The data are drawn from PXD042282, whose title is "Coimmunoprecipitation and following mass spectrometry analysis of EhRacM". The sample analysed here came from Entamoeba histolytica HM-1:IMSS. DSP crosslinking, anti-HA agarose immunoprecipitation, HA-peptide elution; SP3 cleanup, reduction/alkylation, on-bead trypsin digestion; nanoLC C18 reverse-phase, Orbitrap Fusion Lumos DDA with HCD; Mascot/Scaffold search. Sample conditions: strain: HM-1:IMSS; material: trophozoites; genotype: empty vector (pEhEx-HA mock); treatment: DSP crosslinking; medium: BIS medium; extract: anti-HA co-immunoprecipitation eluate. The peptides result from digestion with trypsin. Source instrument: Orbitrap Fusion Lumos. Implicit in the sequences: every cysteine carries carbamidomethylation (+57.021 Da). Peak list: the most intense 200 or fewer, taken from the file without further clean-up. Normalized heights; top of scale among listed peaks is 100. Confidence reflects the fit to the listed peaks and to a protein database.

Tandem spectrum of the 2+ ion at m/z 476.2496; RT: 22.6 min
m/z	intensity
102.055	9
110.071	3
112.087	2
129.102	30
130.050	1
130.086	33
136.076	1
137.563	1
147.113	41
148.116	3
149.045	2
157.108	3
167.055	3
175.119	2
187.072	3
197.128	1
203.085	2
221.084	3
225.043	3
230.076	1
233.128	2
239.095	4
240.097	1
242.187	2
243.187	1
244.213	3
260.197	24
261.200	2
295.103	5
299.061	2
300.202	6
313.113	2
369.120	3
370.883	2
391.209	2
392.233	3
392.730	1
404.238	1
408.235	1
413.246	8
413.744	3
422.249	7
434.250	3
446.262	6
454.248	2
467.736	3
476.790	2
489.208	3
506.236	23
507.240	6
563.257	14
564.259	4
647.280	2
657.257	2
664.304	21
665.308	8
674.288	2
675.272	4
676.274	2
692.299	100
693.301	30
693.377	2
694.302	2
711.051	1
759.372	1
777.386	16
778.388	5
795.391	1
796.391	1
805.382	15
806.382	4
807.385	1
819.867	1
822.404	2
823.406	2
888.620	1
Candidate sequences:
1. RYADGEIK (0.99)
Calculated monoisotopic mass: 950.4821 Da
Precursor error: +2.6 ppm
Intensity explained: 81%
Backbone bonds with an ion: 6 of 7
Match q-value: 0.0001
From protein: PPi-type phosphoenolpyruvate carboxykinase 1 (PEPCK1, C4LY96)
Residues: 526-533
Taxon: Entamoeba histolytica
Precursor neutral mass: 950.485 Da
Residues whose order the peaks leave open: Y2-A3
Assignments: 102.055 (Imm-E); 112.087 (Imm-R-NH3); 129.102 (y1-H2O); 130.086 (y1-NH3); 136.076 (Imm-Y); 147.113 (y1); 148.116 (y1 iso1); 187.072 (int AD); 242.187 (y2-H2O); 260.197 (y2); 261.200 (y2 iso1); 391.209 (b3); 446.262 (y4); 467.736 (p-NH3++); 489.208 (b4-NH3); 506.236 (b4); 507.240 (b4 iso1); 563.257 (b5); 564.259 (b5 iso1); 664.304 (a6); 665.308 (a6 iso1); 674.288 (b6-H2O); 675.272 (b6-NH3); 676.274 (b6-NH3 iso1); 692.299 (b6); 693.301 (b6 iso1); 694.302 (b6 iso2); 777.386 (a7); 778.388 (a7 iso1); 795.391 (y7); 796.391 (y7 iso1); 805.382 (b7); 806.382 (b7 iso1); 807.385 (b7 iso2)